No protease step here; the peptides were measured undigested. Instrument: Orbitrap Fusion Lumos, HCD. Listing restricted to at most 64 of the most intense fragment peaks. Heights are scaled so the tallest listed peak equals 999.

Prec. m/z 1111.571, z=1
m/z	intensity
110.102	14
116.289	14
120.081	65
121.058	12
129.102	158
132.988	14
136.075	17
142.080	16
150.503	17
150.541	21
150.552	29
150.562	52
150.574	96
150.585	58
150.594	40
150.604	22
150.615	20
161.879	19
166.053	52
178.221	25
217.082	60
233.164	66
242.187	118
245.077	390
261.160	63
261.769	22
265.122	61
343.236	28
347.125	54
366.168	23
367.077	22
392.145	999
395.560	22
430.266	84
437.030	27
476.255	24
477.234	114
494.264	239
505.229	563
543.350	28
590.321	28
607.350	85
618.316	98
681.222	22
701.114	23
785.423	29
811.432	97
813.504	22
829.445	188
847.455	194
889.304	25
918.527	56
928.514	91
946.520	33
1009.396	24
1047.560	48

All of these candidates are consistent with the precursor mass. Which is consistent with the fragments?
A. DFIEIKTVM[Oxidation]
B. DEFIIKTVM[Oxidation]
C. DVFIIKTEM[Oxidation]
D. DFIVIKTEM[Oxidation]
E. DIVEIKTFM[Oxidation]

B.

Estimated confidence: 99%
Matched peaks: [(392.145, "b3"), (505.229, "b4"), (245.077, "b2"), (494.264, "y4"), (847.455, "b7"), (829.445, "b7-18"), (242.187, "internal IK"), (477.234, "y4-17"), (618.316, "b5"), (928.514, "b8-18"), (607.350, "y5"), (430.266, "y4-64"), (233.164, "internal FI-28"), (120.081, "immonium F"), (261.160, "internal FI"), (265.122, "y2"), (217.082, "a2"), (918.527, "a8"), (166.053, "y1"), (946.520, "b8"), (543.350, "y5-64"), (343.236, "internal IKT"), (590.321, "y5-17"), (476.255, "y4-18"), (366.168, "y3")]